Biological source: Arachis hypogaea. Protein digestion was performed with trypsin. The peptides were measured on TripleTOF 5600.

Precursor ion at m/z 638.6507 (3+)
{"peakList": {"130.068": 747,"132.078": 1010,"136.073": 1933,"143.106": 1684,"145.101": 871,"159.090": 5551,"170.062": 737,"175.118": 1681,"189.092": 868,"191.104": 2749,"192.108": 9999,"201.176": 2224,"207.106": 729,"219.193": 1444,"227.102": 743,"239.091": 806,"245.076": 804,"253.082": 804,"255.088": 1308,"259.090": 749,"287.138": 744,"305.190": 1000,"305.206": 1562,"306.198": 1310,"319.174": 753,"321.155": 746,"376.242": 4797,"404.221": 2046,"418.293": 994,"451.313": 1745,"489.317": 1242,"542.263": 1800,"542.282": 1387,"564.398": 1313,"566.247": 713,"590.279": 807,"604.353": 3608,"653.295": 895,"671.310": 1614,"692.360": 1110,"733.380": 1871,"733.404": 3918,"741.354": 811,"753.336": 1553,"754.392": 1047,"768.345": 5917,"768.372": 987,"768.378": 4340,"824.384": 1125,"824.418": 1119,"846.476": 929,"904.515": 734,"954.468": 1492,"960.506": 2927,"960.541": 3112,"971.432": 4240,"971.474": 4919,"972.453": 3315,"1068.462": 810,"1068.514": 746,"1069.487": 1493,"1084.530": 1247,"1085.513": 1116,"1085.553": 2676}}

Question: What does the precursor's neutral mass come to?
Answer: Neutral mass: 1912.930 Da; formula: (m/z − 1.00728) × 3.

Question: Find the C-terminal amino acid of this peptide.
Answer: Arginine, i.e. R.

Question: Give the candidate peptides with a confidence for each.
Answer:
- [iTRAQ8plex]-AIDEINWPEGFYR (confidence 99%)

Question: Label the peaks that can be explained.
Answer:
175.12 → y1
542.26 → y4
671.31 → y5
768.37 → y6
1068.46 → y8
376.24 → b1
604.35 → b3
733.40 → b4
846.48 → b5
960.54 → b6
321.16 → y2-NH3
653.30 → y5-H2O
136.07 → imm(Y)
159.09 → imm(W)